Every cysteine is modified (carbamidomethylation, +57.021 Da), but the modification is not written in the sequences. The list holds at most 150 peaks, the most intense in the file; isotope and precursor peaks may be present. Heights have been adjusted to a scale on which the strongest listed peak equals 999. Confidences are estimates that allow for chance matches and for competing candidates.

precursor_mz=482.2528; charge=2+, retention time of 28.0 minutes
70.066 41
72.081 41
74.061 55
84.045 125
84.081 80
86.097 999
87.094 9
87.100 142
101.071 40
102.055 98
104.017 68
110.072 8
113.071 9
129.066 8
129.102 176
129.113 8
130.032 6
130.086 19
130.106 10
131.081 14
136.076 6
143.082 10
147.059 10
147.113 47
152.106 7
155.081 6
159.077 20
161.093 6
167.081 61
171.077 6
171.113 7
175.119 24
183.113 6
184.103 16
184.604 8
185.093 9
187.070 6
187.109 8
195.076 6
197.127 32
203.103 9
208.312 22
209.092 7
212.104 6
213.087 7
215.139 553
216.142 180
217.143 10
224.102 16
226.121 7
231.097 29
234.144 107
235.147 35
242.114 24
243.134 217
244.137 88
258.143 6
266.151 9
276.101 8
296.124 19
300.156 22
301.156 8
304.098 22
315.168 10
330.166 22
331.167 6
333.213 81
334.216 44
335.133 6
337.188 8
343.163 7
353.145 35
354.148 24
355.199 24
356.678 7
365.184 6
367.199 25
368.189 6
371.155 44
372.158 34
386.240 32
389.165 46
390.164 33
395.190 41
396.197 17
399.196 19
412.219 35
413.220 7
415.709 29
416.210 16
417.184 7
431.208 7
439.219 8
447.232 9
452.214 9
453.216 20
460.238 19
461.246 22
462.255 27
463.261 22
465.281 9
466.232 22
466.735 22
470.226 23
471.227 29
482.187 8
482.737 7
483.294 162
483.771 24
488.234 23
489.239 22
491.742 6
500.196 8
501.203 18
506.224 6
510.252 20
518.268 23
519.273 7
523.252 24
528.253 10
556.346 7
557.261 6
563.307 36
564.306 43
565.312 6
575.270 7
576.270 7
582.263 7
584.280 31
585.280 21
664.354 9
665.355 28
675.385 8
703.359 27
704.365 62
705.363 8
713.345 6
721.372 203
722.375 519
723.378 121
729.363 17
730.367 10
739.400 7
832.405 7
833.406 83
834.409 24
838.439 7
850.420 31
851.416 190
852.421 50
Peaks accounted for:
mz,ion
86.097,imm. L/I
215.139,a2
243.134,b2
721.372,y7
216.142,a2 iso1
129.102,y1-18
87.100,imm. L/I iso1
84.045,imm. E-18
234.144,y2
102.055,imm. E
244.137,b2 iso1
333.213,y3
84.081,imm. K-17
74.061,imm. T
147.113,y1
389.165,int EGTT
72.081,imm. V
563.307,y5
235.147,y2 iso1
850.420,y8
231.097,int TE
462.255,y4
703.359,y7-18
300.156,b3
330.166,int TEV
159.077,int GT
130.086,y1-17
131.081,int GT-28
217.143,a2 iso2
664.354,y6
203.103,int TT
185.093,int TT-18
301.156,b3 iso1
187.109,int VS
213.087,int TE-18
832.405,y8-18
331.167,int TEV iso1
187.070,int EG
Sequence: LEGTTEVSK
How sure: very high, 99%
Modified residues: none; Elemental formula: C40H70N10O17; Calculated monoisotopic mass: 962.4920 Da; Matched intensity: 55%; Protein match: Large ribosomal subunit protein bL35 (rpmI, A0A9R0UBB5); Residues: 44-52; Organism: Amycolatopsis mediterranei; Stretches of unproven order: none

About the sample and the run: The sample comes from Amycolatopsis mediterranei S699. Experimental condition: material: cells. The proteins were cleaved with trypsin. Note that the instrument was Q Exactive.